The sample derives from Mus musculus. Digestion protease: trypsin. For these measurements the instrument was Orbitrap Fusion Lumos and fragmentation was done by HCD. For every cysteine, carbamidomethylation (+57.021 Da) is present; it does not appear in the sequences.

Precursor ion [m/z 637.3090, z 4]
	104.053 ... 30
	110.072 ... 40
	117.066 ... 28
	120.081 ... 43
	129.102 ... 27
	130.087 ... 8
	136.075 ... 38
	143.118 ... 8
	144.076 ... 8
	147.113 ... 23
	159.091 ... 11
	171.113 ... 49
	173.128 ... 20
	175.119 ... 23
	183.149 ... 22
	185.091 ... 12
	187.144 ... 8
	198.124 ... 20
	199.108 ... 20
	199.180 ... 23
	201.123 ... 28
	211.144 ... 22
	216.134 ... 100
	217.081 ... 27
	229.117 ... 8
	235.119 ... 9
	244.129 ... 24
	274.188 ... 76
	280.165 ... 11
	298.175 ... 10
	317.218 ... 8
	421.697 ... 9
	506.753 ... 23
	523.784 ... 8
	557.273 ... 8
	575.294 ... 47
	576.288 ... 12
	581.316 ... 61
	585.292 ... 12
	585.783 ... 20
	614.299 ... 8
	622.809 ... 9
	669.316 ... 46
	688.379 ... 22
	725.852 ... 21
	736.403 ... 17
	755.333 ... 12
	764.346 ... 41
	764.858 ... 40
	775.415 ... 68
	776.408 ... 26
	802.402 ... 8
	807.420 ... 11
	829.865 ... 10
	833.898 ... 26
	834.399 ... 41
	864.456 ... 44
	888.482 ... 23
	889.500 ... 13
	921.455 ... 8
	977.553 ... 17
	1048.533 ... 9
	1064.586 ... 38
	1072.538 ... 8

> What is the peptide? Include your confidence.
1) HPDQQHVVATGGQDGMLSIWDVR	99%

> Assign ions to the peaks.
274.188: y2 | 775.415: y6 | 575.294: y4 | 669.316: b13-H2O++ | 764.346: b15++ | 110.072: Imm-H | 104.053: Imm-M | 888.482: y7 | 506.753: b9++ | 175.119: y1 | 688.379: y5 | 585.783: b11++ | 755.333: b15-H2O++ | 159.091: Imm-W | 829.865: b16++ | 421.697: b7++ | 235.119: b2 | 614.299: b12++ | 557.273: b10++
Likely co-fragmented peptide: LPSLGAGFSQGLK, charge 2, m/z 637.86; its peaks: 147.113: y1 | 211.144: b2 | 298.175: b3 | 317.218: y3 | 736.403: y7 | 864.456: y9